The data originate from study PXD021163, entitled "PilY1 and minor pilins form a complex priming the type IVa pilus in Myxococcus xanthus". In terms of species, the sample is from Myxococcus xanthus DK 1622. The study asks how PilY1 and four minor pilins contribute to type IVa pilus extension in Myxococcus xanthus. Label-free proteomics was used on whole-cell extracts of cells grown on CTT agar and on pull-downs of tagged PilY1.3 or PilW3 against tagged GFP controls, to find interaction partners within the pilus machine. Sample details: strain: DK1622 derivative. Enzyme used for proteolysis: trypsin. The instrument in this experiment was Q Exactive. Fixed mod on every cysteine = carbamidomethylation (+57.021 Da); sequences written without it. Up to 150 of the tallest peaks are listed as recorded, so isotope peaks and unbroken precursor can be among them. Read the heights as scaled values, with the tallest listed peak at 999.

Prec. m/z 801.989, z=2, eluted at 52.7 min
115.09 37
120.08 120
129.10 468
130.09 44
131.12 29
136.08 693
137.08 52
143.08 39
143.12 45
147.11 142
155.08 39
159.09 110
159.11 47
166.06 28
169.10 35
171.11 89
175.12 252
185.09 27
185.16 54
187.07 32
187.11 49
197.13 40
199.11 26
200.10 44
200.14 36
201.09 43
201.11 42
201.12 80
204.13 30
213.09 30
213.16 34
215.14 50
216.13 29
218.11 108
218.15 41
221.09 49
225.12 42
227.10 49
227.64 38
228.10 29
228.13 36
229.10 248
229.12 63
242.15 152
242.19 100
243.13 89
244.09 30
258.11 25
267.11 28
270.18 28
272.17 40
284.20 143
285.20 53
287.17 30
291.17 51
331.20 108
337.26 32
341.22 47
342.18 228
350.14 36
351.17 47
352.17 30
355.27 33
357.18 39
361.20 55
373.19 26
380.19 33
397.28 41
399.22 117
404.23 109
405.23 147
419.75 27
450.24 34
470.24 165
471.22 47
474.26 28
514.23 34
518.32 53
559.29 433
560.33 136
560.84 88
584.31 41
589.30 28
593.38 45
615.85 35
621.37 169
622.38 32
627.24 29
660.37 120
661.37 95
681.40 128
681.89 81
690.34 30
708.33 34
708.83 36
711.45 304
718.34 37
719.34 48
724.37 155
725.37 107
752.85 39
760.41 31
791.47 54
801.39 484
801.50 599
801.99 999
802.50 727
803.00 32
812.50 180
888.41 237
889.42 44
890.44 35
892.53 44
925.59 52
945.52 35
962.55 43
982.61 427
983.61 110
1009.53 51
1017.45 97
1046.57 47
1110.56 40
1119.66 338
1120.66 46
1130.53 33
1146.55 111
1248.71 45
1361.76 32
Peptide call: LKLEHGLTPGLAVVR 0.99
PTMs: none
Formula: C73H127N21O19
Calculated mass: 1601.9617 Da
Intensity explained: 38%
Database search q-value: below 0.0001
Organism: Myxococcus xanthus
Measured neutral mass: 1601.963 Da
Order not fixed by the main ion series: L1-K2, P9-V14
Identified fragments: y1 at 175.12, y7 at 711.45, y8 at 812.50, y9 at 925.59, y10 at 982.61, y11 at 1119.66, y11^2 at 560.33, y12 at 1248.71, y13^2 at 681.40, b2 at 242.19, b3 at 355.27, b5 at 621.37, b7 at 791.47, b8 at 892.53, y12-18^2 at 615.85, b3-18 at 337.26, a5 at 593.38, p^2 at 801.99, int GLA at 242.15, int AVV at 270.18, int LAV at 284.20, int GLAV at 341.22, int LEH at 380.19, int LAV isotope at 285.20, y11^2 isotope at 560.84, b5 isotope at 622.38, y13^2 isotope at 681.89, p^2 isotope at 802.50, p^2 2nd isotope at 803.00, y10 isotope at 983.61, y11 isotope at 1120.66